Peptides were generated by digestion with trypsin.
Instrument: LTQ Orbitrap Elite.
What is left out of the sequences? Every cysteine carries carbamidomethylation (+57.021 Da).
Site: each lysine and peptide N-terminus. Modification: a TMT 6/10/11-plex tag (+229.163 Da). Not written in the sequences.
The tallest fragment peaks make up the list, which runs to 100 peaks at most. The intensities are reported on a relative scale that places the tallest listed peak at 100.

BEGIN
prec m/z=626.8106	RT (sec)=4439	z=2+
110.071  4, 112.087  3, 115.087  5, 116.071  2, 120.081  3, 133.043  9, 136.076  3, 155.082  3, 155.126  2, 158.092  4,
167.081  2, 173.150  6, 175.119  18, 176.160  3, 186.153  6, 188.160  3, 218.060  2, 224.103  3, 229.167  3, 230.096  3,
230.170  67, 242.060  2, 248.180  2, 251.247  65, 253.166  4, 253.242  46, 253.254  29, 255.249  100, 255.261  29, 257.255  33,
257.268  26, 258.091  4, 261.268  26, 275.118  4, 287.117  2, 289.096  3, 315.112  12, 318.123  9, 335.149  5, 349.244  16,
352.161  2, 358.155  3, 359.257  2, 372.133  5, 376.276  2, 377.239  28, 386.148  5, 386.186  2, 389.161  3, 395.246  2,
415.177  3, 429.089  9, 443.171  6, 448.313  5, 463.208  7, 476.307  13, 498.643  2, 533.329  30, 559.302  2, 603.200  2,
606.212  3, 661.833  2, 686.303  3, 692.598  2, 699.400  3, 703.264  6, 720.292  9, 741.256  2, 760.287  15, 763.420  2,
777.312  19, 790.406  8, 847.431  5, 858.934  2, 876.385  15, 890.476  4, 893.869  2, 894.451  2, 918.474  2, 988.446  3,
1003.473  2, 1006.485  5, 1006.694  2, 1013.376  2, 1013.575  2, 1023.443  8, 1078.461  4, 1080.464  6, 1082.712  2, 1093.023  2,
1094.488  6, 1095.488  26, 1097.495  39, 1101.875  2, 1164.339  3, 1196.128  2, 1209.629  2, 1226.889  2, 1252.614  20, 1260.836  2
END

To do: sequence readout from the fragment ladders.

Neutral mass 1251.607 Da (precursor m/z 626.8106, 2+).

y ladder, starting at 19.018 for water plus a proton, read from the C-terminus:
y1 175.119: +156.101 = R
y2 335.149: +160.030 = C(+57.02)
y(n) 463.208: +128.059 = perhaps Q, or A + G (order unknown)
y(n) 720.292: +257.084 = perhaps C(+57.02) + P, or E + Q (order unknown)
y(n) 777.312: +57.020 = G
y(n) 876.385: +99.073 = V
Delta mass, final y ion to intact peptide (MH+): 376.23 = F with the terminal +229.16

Reading the b ions from the N-terminus, with a proton (1.007) as the start:
b1 377.239: +376.232 = F with the terminal +229.16
b2 476.307: +99.068 = V
b3 533.329: +57.022 = G
b5 790.406: +257.077 = perhaps C(+57.02) + P (order unknown)
b6 847.431: +57.025 = G
b7 918.474: +71.043 = A
From the end of the b ladder to the whole peptide (MH+, less water): 316.13 = perhaps C(+57.02) + R (order unknown)

Sequence with mass gaps: FVG[gap 257.077]GACR.

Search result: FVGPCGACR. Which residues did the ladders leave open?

The gap of 257.077 is PC(cam), calculated 257.083.
Calculated mass 1251.606 Da; observed 1251.607 Da.

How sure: near certain, 99%
Assignments: 112.087 imm R-NH3; 120.081 imm F; 133.043 imm C(cam); 158.092 y(1)-NH3; 175.119 y(1); 230.170 cleaved tag; 289.096 internal CGA; 315.112 internal GPC; 318.123 y(2)-NH3; 335.149 y(2); 349.244 a(1); 372.133 internal GPCG; 377.239 b(1); 386.148 internal PCGA; 389.161 y(7)^2; 448.313 a(2); 463.208 y(4); 476.307 b(2); 533.329 b(3); 606.212 y(5)-NH3; 703.264 y(6)-NH3; 720.292 y(6); 760.287 y(7)-NH3; 777.312 y(7); 790.406 b(5); 847.431 b(6); 876.385 y(8); 890.476 a(7); 918.474 b(7); 1252.614 p